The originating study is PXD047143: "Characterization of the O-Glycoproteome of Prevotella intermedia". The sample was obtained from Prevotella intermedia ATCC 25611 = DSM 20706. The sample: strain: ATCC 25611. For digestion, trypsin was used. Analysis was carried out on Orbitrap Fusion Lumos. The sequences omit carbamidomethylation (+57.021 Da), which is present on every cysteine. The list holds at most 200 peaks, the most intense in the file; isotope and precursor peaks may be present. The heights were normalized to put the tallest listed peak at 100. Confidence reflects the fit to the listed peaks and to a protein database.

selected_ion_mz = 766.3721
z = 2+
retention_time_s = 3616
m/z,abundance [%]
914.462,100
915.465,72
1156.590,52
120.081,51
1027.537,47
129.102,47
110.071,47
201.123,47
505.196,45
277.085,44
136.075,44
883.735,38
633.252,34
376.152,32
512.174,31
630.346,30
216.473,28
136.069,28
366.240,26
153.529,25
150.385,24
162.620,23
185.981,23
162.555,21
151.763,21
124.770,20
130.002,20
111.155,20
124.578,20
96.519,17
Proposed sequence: DLM[+15.9949]EIFSDFTGLK (90%)
PTMs: oxidation on M3 | Molecular formula: C69H106N14O23S | Mass error: +1.3 ppm | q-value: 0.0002 | Neutral mass: 1530.730 Da | Residues whose order the peaks leave open: D1-M3, F6-K13
Interpreted peaks:
914.462 → y8
1027.537 → y9 +I
1156.590 → y10 +E
376.152 → b3 +DLM[+15.9949]
505.196 → b4 +E
129.102 → y1-H2O
201.123 → a2
120.081 → imm(F)
915.465 → y8 isotope